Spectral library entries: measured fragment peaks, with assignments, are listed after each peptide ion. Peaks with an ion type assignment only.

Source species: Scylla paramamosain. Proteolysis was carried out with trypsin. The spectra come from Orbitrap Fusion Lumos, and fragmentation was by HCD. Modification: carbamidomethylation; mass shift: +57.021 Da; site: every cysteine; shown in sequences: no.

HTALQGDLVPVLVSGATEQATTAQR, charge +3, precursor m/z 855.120
{101.071, 13} = immonium Q
{102.055, 10} = immonium E
{110.071, 94} = immonium H
{155.081, 7} = TA-H2O internal
{158.092, 11} = y1-NH3+
{169.133, 53} = VP-CO internal
{173.092, 9} = TA internal
{175.119, 54} = y1+
{197.128, 75} = VP internal
{200.103, 8} = QA internal
{213.087, 8} = TE-H2O internal
{216.097, 9} = SGA internal
{231.098, 7} = TE internal
{239.114, 29} = b2+
{286.151, 11} = y2-NH3+
{301.114, 9} = QGD internal
{301.150, 8} = QAT internal
{303.177, 9} = y2+
{310.151, 13} = b3+
{310.212, 37} = LVP internal
{374.215, 12} = y3+
{414.197, 7} = LQGD internal
{418.716, 7} = b8++
{423.235, 19} = b4+
{475.262, 18} = y4+
{551.293, 16} = b5+
{576.310, 23} = y5+
{647.347, 22} = y6+
{705.329, 12} = b7-H2O+
{723.341, 63} = b7+
{758.380, 12} = y7-NH3+
{775.405, 30} = y7+
{808.431, 17} = a8+
{818.413, 12} = b8-H2O+
{836.425, 69} = b8+
{904.448, 31} = y8+
{907.500, 15} = a9+
{917.483, 18} = b9-H2O+
{935.493, 100} = b9+
{1005.495, 27} = y9+
{1076.534, 10} = y10+
{1131.614, 20} = b11+
{1133.552, 29} = y11+
{1202.576, 13} = y12-H2O+
{1220.587, 51} = y12+
{1319.654, 20} = y13+
{1432.738, 7} = y14+
How sure: 99%

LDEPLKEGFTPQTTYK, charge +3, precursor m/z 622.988
{101.071, 5} = immonium Q
{102.055, 12} = immonium E
{120.081, 38} = immonium F
{129.102, 76} = y1-H2O+
{130.086, 12} = y1-NH3+
{136.076, 43} = immonium Y
{147.113, 24} = y1+
{181.097, 7} = TP-H2O internal
{183.149, 30} = PL-CO internal
{187.071, 4} = EG internal
{198.124, 6} = PQ-CO internal
{199.108, 6} = TP internal
{201.123, 50} = a2+
{209.092, 7} = EP-H2O internal
{211.144, 15} = PL internal
{217.082, 9} = DE-CO internal
{226.118, 34} = PQ internal
{227.103, 7} = EP internal
{229.118, 67} = b2+
{230.114, 4} = QT internal
{240.134, 9} = KE-H2O internal
{242.186, 14} = LK internal
{245.077, 22} = DE internal
{258.145, 4} = KE internal
{309.156, 16} = TPQ-H2O internal
{310.176, 27} = y2+
{327.166, 19} = TPQ internal
{334.140, 4} = EGF internal
{339.239, 13} = PLK internal
{340.150, 4} = b3-H2O+
{342.129, 12} = DEP internal
{358.161, 7} = b3+
{369.195, 19} = y6++
{411.224, 20} = y3+
{428.214, 13} = TPQT internal
{435.187, 5} = EGFT internal
{455.212, 5} = b4+
{462.235, 7} = KEGF internal
{468.281, 10} = EPLK internal
{494.262, 4} = y4-H2O+
{512.271, 34} = y4+
{525.302, 4} = PLKEG internal
{591.277, 6} = PQTTY internal
{640.330, 14} = y5+
{650.333, 10} = y11++
{672.371, 9} = PLKEGF internal
{719.372, 10} = y6-H2O+
{737.382, 100} = y6+
{755.405, 11} = y13++
{820.418, 4} = y7-H2O+
{838.431, 17} = y7+
{882.457, 6} = b8+
{985.499, 5} = y8+
{1024.508, 5} = y9-H2O+
{1042.520, 24} = y9+
{1153.551, 11} = y10-H2O+
{1171.563, 25} = y10+
{1299.658, 11} = y11+
How sure: 99%